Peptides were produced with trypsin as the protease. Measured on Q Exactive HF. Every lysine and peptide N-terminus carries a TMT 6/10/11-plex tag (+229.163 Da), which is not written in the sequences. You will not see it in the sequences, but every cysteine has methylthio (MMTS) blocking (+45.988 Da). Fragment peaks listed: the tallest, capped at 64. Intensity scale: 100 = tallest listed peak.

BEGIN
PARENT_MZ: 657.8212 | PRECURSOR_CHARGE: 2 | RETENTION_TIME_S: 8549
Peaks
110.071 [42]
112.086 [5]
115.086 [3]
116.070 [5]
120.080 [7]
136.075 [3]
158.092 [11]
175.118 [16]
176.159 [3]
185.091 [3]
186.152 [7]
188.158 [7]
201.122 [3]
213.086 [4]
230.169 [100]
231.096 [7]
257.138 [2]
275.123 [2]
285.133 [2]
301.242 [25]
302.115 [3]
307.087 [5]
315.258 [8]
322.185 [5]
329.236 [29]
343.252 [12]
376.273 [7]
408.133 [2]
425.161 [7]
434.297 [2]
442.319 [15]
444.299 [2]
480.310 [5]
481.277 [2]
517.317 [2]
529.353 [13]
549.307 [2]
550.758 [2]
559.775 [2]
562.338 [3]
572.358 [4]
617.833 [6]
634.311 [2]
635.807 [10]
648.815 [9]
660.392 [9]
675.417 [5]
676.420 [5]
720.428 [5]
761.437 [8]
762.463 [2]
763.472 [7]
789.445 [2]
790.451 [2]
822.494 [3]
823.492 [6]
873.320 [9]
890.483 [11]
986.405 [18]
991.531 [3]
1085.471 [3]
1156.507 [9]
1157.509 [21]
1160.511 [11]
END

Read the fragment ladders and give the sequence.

The precursor appears at m/z 657.8212 with charge 2+; its neutral mass is 1313.628 Da.

y series read C-terminus first; origin at water plus a proton (19.018):
y1 175.118: +156.100 = R
y3 425.161: +250.043 = maybe C(+45.99) + T; order not shown
y 873.320: +448.159 = unidentified residues
y 986.405: +113.085 = L/I
Delta mass, final y ion to intact peptide (MH+): 328.23 = V with the terminal +229.16

b ladder (N-terminus first), start = proton (1.007):
b1 329.236: +328.229 = V with the terminal +229.16
b2 442.319: +113.083 = L/I
b3 529.353: +87.034 = S
b4 660.392: +131.039 = M
b5 761.437: +101.045 = T
b6 890.483: +129.046 = E
b7 991.531: +101.048 = T
Final b -> MH+ less water: 305.09 = maybe C(+45.99) + R; order not shown

Between the cleavages of b 991.531 and y 175.118, by the precursor mass: 148.99 = C(+45.99)

The sequence assigned to this spectrum is VLSMTETCR, and its computed mass is 1313.634 Da. The masses do not tell L from I, so that choice is not read from the ladders.

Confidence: confident
Peak annotations: cleaved tag (230.169); b1 (329.236); a1 (301.242); y8 (986.405); y1 (175.118); b2 (442.319); b3 (529.353); b6 (890.483); y1-NH3 (158.092); p-H2O²⁺ (648.815); b4 (660.392); y7 (873.320); b5 (761.437); y3 (425.161); Imm-R-NH3 (112.086); y2-NH3 (307.087); b7 (991.531); y3-NH3 (408.133)